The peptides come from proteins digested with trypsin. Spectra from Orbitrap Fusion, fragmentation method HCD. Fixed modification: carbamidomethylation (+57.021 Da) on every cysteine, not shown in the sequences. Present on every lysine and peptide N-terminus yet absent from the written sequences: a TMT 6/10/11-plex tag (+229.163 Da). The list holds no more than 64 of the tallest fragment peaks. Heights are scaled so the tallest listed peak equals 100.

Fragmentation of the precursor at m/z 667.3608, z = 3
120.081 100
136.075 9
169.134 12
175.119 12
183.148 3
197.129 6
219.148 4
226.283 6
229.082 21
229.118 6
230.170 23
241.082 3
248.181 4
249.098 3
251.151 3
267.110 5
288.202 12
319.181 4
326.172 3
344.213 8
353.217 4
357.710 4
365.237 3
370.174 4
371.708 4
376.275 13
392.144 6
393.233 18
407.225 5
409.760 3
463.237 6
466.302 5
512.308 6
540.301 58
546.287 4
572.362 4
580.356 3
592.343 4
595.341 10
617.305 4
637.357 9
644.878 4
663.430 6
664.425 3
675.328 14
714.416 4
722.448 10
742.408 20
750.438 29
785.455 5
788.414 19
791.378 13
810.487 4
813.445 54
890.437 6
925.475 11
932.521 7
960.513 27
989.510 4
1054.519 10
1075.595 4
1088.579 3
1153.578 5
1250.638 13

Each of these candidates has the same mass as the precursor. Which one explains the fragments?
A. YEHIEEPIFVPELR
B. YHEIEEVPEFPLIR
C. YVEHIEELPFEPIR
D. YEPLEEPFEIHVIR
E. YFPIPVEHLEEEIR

Option E. Matched b and y ions by option: 3 for A, 3 for B, 3 for C, 3 for D and 15 for E.

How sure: high, 99%
Identified fragments:
ion	m/z
imm(F)	120.081
imm(Y)	136.075
int(PV-CO)	169.134
y1	175.119
int(PV)	197.129
int(VE)	229.118
cleaved tag	230.170
int(EH-H2O)	249.098
int(HL)	251.151
int(EH)	267.110
y2	288.202
int(PVE)	326.172
a1	365.237
b1	393.233
y7 2+	463.237
a2	512.308
b2	540.301
y4	546.287
y10-NH3 2+	617.305
b3	637.357
y5	675.328
b4	750.438
y6	788.414
y7	925.475
y8	1054.519
b7	1075.595
y9	1153.578
y10	1250.638